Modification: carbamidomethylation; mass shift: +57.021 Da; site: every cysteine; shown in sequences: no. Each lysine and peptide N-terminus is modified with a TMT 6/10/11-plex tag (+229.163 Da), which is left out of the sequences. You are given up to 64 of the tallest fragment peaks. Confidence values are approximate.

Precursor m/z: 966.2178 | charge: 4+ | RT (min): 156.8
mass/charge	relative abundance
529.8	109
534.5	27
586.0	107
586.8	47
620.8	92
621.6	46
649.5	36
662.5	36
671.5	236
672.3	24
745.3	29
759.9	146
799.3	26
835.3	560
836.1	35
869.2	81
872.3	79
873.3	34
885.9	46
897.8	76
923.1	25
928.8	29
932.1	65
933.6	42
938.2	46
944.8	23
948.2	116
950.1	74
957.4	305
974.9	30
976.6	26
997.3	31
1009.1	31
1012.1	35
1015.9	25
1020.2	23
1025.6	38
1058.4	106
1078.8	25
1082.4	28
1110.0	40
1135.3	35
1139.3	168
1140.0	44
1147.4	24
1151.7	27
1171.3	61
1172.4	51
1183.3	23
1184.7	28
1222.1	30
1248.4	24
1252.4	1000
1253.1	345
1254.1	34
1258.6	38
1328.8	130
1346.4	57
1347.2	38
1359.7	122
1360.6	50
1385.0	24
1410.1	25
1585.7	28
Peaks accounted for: no assignments
Rank 1: unknown

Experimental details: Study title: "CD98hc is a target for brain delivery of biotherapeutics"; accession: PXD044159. The origin of the sample is Homo sapiens. Proteins were cut into peptides with trypsin. Instrument and fragmentation method: Orbitrap Fusion, CID. Expect fragment mass errors of up to 0.5 m/z.